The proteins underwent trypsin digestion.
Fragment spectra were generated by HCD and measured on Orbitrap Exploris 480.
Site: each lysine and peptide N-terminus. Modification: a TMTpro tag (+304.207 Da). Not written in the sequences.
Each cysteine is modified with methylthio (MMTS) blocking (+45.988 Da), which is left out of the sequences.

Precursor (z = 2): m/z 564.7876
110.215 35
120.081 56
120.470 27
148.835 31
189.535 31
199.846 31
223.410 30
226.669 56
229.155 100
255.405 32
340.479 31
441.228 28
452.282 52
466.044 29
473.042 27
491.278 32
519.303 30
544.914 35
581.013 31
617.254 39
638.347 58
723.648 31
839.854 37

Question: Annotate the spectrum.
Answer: 229.155: y(2) +PL; 491.278: b(2) +EG; 638.347: b(3) +F; 120.081: imm. F

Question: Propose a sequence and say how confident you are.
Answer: EGFLCPL - fairly high

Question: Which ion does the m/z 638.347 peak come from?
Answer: The peak at m/z 638.347 is b(3): the first 3 residues (EGF), charge 1+.

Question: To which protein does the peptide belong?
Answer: Rabenosyn-5 (RBSN, Q9H1K0), residues 12 to 18.

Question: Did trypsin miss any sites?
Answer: No missed sites.

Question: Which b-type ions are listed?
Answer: b2 and b3.